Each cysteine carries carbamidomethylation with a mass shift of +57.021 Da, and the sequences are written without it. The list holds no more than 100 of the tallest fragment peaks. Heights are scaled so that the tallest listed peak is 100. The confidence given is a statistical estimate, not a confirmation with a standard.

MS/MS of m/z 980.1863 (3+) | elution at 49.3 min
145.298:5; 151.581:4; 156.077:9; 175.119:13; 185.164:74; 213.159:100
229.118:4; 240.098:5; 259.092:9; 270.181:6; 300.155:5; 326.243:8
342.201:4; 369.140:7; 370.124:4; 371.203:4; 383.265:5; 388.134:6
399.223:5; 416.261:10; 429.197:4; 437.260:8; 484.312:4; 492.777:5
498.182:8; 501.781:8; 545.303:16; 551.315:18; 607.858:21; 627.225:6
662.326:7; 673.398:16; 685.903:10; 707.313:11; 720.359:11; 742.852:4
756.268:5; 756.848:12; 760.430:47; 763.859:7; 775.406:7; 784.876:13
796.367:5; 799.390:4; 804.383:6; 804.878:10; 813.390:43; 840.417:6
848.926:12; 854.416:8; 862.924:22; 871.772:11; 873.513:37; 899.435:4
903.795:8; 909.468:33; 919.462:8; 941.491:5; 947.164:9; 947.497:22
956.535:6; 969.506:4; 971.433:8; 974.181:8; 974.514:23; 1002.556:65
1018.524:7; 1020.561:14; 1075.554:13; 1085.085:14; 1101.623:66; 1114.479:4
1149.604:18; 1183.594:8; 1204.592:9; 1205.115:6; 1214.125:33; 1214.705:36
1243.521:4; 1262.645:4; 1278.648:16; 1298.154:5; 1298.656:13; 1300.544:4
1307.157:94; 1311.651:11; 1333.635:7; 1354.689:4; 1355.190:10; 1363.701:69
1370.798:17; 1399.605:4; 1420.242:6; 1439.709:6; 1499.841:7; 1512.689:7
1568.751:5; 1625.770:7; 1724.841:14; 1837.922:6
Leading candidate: VLLGEEEEQRQQEGVIVELSKEQIR
Conf.: 99%
Mods: none; Molecular formula: C125H212N36O45; Precursor mass error: -1.2 ppm; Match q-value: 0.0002; Protein's organism: Glycine max; Measured neutral mass: 2937.537 Da
Fragment assignments: 175.119 -> y1; 416.261 -> y3; 545.303 -> y4; 673.398 -> y5; 760.430 -> y6; 873.513 -> y7; 437.260 -> y7^2+; 1002.556 -> y8; 501.781 -> y8^2+; 1101.623 -> y9; 551.315 -> y9^2+; 1214.705 -> y10; 607.858 -> y10^2+; 1370.798 -> y12; 685.903 -> y12^2+; 1499.841 -> y13; 956.535 -> y16^2+; 1020.561 -> y17^2+; 1085.085 -> y18^2+; 1149.604 -> y19^2+; 1214.125 -> y20^2+; 1278.648 -> y21^2+; 1307.157 -> y22^2+; 871.772 -> y22^3+; 1363.701 -> y23^2+; 909.468 -> y23^3+; 1420.242 -> y24^2+; 947.164 -> y24^3+; 213.159 -> b2; 326.243 -> b3; 383.265 -> b4; 899.435 -> b8; 1183.594 -> b10; 1311.651 -> b11; 1439.709 -> b12; 720.359 -> b12^2+; 1568.751 -> b13; 784.876 -> b13^2+; 1625.770 -> b14; 813.390 -> b14^2+; 1724.841 -> b15; 862.924 -> b15^2+; 1837.922 -> b16; 919.462 -> b16^2+; 492.777 -> y8-H2O^2+; 1205.115 -> y20-H2O^2+; 1298.154 -> y22-H2O^2+; 1354.689 -> y23-H2O^2+; 1355.190 -> y23-NH3^2+; 804.383 -> b14-H2O^2+; 804.878 -> b14-NH3^2+; 854.416 -> b15-NH3^2+; 185.164 -> a2; 974.181 -> precursor-H2O^3+; 974.514 -> precursor-NH3^3+; 229.118 -> int(VE); 259.092 -> int(EE); 270.181 -> int(GVI); 300.155 -> int(LGE); 342.201 -> int(IVE); 370.124 -> int(EEE-H2O); 388.134 -> int(EEE); 399.223 -> int(EGVI); 429.197 -> int(LGEE); 947.497 -> y24^3+ 13C; 1298.656 -> y22-H2O^2+ 13C

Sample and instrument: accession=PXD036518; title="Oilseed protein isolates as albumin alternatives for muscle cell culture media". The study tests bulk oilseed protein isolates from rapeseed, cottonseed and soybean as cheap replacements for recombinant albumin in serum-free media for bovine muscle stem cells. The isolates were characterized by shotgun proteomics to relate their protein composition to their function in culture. Cleaved with trypsin. Acquired on Orbitrap Exploris 480 with HCD.